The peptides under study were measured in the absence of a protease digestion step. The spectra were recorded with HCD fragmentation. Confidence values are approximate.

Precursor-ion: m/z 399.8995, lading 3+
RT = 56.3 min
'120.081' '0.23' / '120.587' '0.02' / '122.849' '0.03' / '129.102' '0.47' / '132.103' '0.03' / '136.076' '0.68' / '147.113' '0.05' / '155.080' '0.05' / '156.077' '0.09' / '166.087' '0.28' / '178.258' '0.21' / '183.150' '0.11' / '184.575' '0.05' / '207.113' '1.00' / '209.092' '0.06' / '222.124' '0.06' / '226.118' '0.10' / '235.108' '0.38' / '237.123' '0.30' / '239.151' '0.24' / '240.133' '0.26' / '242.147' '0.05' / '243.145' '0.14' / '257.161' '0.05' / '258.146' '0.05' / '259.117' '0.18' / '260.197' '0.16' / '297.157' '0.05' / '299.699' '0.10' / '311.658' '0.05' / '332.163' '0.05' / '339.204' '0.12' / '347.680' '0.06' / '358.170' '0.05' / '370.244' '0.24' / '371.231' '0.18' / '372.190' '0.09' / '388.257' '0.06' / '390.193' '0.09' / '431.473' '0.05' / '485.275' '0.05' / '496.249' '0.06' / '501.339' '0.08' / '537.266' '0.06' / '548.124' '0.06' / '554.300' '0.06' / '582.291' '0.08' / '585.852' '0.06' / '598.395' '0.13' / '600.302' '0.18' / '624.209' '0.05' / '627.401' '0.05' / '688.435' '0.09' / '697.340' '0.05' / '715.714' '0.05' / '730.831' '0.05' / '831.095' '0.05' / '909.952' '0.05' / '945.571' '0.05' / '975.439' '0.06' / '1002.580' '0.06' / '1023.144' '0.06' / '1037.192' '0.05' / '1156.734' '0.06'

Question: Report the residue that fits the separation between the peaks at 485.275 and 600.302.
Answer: Spacing 115.027 -> aspartate (D), residue mass 115.027.

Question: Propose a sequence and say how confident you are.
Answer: NKELDPIQKL
Probability: 0.99
Other contenders: none

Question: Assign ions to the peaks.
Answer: 132.103 (y1), 260.197 (y2), 388.257 (y3), 501.339 (y4), 598.395 (y5), 299.699 (y5 2+), 243.145 (b2), 372.190 (b3), 485.275 (b4), 600.302 (b5), 370.244 (y3-H2O), 371.231 (y3-NH3), 226.118 (b2-NH3), 582.291 (b5-H2O)

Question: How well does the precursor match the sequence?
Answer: theoretical_mz=399.8994; error=+0.2 ppm.

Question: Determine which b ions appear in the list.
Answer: b2, b3, b4 and b5.